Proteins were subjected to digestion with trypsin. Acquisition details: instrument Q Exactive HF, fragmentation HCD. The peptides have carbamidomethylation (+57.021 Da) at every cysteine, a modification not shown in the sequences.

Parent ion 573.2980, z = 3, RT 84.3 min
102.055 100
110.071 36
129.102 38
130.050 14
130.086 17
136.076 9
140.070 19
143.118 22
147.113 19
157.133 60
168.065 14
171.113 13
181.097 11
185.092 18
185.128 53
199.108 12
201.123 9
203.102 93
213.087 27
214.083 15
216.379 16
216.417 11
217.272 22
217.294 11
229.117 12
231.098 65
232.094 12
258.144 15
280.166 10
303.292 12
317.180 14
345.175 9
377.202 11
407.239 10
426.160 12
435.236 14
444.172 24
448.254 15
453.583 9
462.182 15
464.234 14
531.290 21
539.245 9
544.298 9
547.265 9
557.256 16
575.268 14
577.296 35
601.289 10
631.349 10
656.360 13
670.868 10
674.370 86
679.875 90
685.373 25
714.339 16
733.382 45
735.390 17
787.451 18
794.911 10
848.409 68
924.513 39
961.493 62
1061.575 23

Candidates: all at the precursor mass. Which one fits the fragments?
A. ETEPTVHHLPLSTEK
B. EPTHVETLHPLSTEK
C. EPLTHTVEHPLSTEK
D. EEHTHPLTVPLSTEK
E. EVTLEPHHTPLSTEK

ETEPTVHHLPLSTEK, choice A. Matched b and y ions by option: 12 for A, 6 for B, 5 for C, 5 for D and 6 for E.

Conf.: high, 99%
Matched peaks:
* 102.055 = a1
* 110.071 = imm. H
* 129.102 = y1-H2O
* 130.086 = y1-NH3
* 147.113 = y1
* 171.113 = int(PT-CO)
* 181.097 = int(PT-H2O)
* 199.108 = int(PT)
* 201.123 = int(TV)
* 203.102 = a2
* 213.087 = b2-H2O
* 231.098 = b2
* 258.144 = y2-H2O
* 377.202 = y3
* 435.236 = int(PTVH)
* 453.583 = y12^3
* 464.234 = y4
* 531.290 = y9^2
* 631.349 = y11^2
* 656.360 = y6-H2O
* 670.868 = y12-H2O^2
* 674.370 = y6
* 679.875 = y12^2
* 685.373 = int(PTVHHL)
* 735.390 = y13-H2O^2
* 787.451 = y7
* 794.911 = y14^2
* 924.513 = y8
* 1061.575 = y9